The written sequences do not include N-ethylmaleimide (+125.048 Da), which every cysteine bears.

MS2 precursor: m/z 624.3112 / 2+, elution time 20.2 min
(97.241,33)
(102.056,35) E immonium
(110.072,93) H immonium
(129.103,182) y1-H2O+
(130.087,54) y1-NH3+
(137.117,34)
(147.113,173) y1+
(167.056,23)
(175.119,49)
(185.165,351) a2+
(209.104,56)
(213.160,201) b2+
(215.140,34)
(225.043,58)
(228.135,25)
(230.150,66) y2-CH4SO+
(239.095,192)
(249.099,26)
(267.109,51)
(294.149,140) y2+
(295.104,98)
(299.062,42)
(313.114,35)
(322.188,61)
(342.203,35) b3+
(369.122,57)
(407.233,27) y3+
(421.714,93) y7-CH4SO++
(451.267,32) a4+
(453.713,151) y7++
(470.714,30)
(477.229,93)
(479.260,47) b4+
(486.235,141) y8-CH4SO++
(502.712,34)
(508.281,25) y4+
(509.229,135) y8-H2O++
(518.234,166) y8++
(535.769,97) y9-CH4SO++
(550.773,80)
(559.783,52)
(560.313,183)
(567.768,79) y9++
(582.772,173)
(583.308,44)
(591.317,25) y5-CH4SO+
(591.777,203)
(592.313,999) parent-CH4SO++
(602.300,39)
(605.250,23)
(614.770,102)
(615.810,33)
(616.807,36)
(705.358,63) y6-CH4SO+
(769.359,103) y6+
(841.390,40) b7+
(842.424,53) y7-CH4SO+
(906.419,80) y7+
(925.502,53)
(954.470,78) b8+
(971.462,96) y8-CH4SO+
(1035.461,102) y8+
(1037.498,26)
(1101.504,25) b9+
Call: LVEHNM(+15.99)TLM(+15.99)K
Certainty: 0.99
Other candidates: none in contention
Modifications: oxidation on M6 and oxidation on M9 | Molecular formula: C52H90N14O17S2 | Calculated mass: 1246.6050 Da | Share of listed intensity explained: 66% | Bond coverage: 8 of 9 | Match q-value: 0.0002 | From protein: Proline dehydrogenase 1, mitochondrial (slgA, Q04499) | Residues: 148-157 | Species: Drosophila melanogaster

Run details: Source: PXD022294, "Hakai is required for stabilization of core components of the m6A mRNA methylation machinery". Source organism: Drosophila melanogaster. Experimental condition: strain: S2R+; material: cells; silac mix: Hakai knockdown (heavy) vs lacZ control knockdown (light), forward. Protease: trypsin. Spectra from Q Exactive Plus, fragmentation method HCD.